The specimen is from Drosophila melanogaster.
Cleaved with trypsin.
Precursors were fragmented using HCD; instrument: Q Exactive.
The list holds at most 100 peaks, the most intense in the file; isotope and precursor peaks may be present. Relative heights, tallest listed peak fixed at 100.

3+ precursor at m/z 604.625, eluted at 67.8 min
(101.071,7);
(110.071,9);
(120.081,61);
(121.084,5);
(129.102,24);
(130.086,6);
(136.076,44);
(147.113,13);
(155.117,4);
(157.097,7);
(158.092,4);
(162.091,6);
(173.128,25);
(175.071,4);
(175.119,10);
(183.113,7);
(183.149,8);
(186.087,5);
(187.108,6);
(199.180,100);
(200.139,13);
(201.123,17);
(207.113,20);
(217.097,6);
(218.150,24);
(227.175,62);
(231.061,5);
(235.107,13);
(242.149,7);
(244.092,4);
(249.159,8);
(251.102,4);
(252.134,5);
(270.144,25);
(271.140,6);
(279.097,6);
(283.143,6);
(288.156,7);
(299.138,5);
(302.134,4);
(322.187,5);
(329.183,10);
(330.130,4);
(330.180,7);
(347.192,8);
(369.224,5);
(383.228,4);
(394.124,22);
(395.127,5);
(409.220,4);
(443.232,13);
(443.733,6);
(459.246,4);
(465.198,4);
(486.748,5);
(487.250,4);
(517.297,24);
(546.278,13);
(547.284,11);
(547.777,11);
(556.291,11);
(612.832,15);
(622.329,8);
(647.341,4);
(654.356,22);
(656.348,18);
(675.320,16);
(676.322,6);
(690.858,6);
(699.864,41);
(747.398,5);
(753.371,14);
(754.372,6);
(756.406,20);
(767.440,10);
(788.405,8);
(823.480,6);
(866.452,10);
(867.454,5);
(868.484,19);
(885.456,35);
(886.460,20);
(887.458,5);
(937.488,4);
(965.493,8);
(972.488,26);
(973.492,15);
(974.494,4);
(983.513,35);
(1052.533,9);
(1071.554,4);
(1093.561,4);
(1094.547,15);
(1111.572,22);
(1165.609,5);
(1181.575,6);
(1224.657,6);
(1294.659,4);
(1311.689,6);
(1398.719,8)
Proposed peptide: FSIYDDVSPIESHFR (0.99)
Modifications: none
Calculated mass: 1810.8526 Da
Bond coverage: 10 of 14
Protein match: Centrocortin, isoform A (Cen, Q9VIK6)
Location: 460-474
Neutral mass: 1810.853 Da
Order taken from the database: F1-S2, I3-D6
Peak annotations:
ion	m/z
y(1)	175.119
y(2)	322.187
y(3)	459.246
y(4)	546.278
y(5)	675.320
y(6)	788.405
y(7)	885.456
y(7)++	443.232
y(8)	972.488
y(8)++	486.748
y(9)	1071.554
b(2)	235.107
y(1)-NH3	158.092
b(2)-H2O	217.097
b(3)-H2O	330.180
a(2)	207.113
internal DVS	302.134
internal DDV	330.130
internal YDD	394.124
imm(H)	110.071
imm(F)	120.081
imm(Y)	136.076
imm(F) isotope	121.084
internal YDD isotope	395.127
y(7)++ isotope	443.733
y(8)++ isotope	487.250
y(5) isotope	676.322
y(7) isotope	886.460
y(7) 2nd isotope	887.458
y(8) isotope	973.492
y(8) 2nd isotope	974.494